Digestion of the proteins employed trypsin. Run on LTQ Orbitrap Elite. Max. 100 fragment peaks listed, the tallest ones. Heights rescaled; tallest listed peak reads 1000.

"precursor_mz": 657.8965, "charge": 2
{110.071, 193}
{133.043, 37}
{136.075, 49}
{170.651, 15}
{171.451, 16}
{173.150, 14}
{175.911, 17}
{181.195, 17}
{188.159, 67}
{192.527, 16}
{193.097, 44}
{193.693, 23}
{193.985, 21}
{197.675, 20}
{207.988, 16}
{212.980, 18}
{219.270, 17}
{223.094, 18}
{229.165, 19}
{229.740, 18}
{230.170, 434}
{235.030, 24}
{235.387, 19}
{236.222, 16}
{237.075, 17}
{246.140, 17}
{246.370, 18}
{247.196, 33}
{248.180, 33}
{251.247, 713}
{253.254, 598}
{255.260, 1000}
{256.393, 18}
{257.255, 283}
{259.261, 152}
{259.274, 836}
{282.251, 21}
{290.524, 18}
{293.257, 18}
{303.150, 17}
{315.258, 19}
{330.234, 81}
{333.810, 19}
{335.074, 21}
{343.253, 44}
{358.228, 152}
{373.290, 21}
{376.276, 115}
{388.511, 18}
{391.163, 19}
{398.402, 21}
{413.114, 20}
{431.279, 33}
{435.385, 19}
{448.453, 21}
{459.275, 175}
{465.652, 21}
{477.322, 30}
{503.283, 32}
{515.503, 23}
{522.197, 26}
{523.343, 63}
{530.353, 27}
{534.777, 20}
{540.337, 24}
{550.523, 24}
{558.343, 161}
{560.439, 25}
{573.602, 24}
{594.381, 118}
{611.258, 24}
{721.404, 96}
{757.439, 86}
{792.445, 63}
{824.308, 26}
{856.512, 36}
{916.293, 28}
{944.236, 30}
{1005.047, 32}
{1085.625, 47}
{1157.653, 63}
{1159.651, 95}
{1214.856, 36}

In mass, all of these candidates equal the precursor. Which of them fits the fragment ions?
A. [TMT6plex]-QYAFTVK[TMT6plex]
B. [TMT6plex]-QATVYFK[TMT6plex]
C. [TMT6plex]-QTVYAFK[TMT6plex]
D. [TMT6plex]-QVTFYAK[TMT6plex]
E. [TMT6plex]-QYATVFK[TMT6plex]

[TMT6plex]-QTVYAFK[TMT6plex], choice C. Totals of matched b and y ions: 2 for A, 4 for B, 10 for C, 4 for D and 4 for E.

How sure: secure, 99%
Ions assigned:
y1	376.276
y2	523.343
y3	594.381
y4	757.439
y5	856.512
b1	358.228
b2	459.275
b3	558.343
b4	721.404
b5	792.445
b3-H2O	540.337
a1	330.234
a2	431.279
a3	530.353
Y immonium	136.075
cleaved tag	230.170